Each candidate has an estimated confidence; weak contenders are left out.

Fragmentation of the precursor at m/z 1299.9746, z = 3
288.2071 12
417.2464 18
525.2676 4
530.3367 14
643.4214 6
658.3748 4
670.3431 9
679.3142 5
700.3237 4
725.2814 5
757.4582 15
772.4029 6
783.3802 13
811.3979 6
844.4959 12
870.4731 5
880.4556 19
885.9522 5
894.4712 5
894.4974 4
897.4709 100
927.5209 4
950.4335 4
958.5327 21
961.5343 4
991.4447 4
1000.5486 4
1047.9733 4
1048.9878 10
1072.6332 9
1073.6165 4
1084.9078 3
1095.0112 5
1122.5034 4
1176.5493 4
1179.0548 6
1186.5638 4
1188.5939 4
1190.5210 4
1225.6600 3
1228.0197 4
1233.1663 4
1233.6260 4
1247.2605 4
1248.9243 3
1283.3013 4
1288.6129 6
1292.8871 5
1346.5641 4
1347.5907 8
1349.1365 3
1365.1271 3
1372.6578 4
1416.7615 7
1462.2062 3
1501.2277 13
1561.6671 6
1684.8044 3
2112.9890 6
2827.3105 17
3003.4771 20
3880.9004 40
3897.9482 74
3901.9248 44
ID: ILDVNDNIPYM[Oxidation]EQSSYTIEIQENTLNSNLLEIR
Certainty: strong, 90%
Calculated mass: 3896.8990 Da
Backbone bonds with an ion: 13 of 32
Source protein: Desmoglein-1 (DSG1, Q02413)
Residues: 259-291
Species: Homo sapiens
Observed mass: 3896.902 Da
Order not shown by the fragments: I1-D6, N7-I8, P9-Y16, T17-I18, E19-I20, Q21-T24, I32-R33
Fragment assignments:
* 288.2071 = y2
* 417.2464 = y3
* 530.3367 = y4
* 643.4214 = y5
* 670.3431 = b6
* 757.4582 = y6
* 772.4029 = y13++
* 844.4959 = y7
* 880.4556 = b8-NH3
* 897.4709 = b8
* 958.5327 = y8
* 1000.5486 = y17++
* 1501.2277 = y25++
* 2112.9890 = b18
* 2827.3105 = b24

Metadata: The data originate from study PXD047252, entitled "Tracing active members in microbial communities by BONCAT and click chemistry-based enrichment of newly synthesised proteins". Species in the dataset: Saccharomyces cerevisiae and Escherichia coli str. K-12 substr. W3110. Sample details: material: biogas reactor cell suspension; treatment: ethanol with azidohomoalanine; time: 24 h; extract: newly synthesised protein eluate (amino acid-blocked streptavidin beads). The protein sample was treated with trypsin for digestion. Recorded on Bruker Daltonics timsTOF series.